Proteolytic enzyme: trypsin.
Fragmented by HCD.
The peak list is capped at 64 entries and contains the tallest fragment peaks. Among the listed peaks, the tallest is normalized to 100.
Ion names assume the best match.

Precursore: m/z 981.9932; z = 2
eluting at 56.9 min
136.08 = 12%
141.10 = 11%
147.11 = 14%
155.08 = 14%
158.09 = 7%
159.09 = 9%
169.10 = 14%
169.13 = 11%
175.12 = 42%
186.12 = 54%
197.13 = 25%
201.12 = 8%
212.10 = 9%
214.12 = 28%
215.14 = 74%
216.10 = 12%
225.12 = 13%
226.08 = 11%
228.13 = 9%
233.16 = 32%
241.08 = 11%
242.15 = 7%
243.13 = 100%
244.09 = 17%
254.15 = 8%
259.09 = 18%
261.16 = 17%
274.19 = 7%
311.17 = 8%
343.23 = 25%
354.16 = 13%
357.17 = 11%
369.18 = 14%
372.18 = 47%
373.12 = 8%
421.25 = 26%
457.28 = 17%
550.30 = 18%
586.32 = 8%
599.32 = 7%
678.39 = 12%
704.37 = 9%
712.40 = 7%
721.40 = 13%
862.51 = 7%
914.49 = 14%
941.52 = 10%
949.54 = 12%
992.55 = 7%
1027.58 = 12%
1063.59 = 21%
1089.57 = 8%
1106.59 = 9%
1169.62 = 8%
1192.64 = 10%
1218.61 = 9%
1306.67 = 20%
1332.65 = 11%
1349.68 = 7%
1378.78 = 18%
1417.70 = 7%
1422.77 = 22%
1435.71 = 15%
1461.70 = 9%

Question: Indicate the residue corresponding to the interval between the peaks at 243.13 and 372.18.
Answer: The gap is 129.05, which matches glutamate (E), residue mass 129.04.

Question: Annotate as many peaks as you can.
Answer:
y1 175.12
y2 274.19
y3 421.25
y4 550.30
y5 678.39
y7 862.51
y8 949.54
y9 1063.59
y10 1192.64
y11 1306.67
y12 1435.71
b2 243.13
b3 372.18
y1-NH3 158.09
y12-H2O 1417.70
b2-H2O 225.12
b3-H2O 354.16
a2 215.14
int(EN-CO) 216.10
int(EN-H2O) 226.08
int(EE-H2O) 241.08
int(EN) 244.09
int(EE) 259.09

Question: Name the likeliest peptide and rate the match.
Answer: LEERENENSAIKEFVR
How sure: firm, 99%

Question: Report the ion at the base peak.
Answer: At m/z 243.13 the ion is b2, which denotes the first 2 residues (LE), charge 1+.

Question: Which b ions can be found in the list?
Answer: b2 and b3.